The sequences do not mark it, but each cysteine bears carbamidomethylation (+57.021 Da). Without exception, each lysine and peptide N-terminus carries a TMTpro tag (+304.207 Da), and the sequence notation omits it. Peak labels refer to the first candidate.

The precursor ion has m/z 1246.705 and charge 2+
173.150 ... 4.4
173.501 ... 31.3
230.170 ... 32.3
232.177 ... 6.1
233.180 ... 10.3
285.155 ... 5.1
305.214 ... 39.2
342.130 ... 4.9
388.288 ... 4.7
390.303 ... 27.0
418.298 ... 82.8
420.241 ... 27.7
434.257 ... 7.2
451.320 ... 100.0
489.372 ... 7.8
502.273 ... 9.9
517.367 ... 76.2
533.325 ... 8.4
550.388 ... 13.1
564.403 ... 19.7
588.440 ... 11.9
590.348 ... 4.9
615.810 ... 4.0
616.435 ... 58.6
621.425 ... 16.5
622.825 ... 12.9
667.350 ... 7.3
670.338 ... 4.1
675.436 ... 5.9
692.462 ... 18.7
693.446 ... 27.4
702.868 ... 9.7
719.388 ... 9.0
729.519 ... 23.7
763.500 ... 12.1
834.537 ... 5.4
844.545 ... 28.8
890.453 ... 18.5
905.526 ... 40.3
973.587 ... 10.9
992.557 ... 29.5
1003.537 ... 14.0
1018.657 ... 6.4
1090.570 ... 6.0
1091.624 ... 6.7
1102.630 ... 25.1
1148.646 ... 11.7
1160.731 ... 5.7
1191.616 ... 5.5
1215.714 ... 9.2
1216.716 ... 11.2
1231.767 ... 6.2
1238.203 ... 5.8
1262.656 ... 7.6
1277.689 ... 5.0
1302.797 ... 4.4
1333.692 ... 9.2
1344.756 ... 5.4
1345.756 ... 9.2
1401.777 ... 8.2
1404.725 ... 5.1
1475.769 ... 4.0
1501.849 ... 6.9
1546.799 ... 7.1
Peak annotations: 451.320 is y1, 564.403 is y2, 693.446 is y3, 905.526 is y5, 992.557 is y6, 1091.624 is y7, 1148.646 is y8, 1277.689 is y9, 418.298 is b1, 517.367 is b2, 616.435 is b3, 729.519 is b4, 844.545 is b5, 973.587 is b6, 1102.630 is b7, 1215.714 is b8, 1344.756 is b9, 1401.777 is b10, 675.436 is y3-H2O, 390.303 is a1, 489.372 is a2, 588.440 is a3, 342.130 is int(PDE), 305.214 is whole tag, 1216.716 is b8+i
Top hit: LVVLDEELEGVSPDELK
Est. probability: 0.99
Chemical formula: C99[13C]14H188N20[15N]4O37
Theoretical neutral mass: 2491.3918 Da
Explained intensity: 64%
Bonds covered: 15 of 16
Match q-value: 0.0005
Source protein: Glia maturation factor beta (Gmfb, Q63228)
Protein positions: 42-58
Organism: Rattus norvegicus
Precursor neutral mass: 2491.395 Da
Residues the ladder does not order: P13-D14
Probably co-isolated: DIGEGNLSTAAAAALAAAAVK (2+, m/z 1247.21): 533.325 is b2, 550.388 is y2, 590.348 is b3, 621.425 is y3, 692.462 is y4, 719.388 is b4, 763.500 is y5, 834.537 is y6, 890.453 is b6, 1003.537 is b7, 1018.657 is y8, 1090.570 is b8, 1160.731 is y10, 1191.616 is b9, 1231.767 is y11, 1262.656 is b10, 1302.797 is y12, 1333.692 is b11, 1404.725 is b12, 1475.769 is b13, 1546.799 is b14

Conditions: Taxonomy: Rattus norvegicus. Digestion: trypsin. Peptides were fragmented with HCD and the spectra were recorded on Orbitrap Fusion.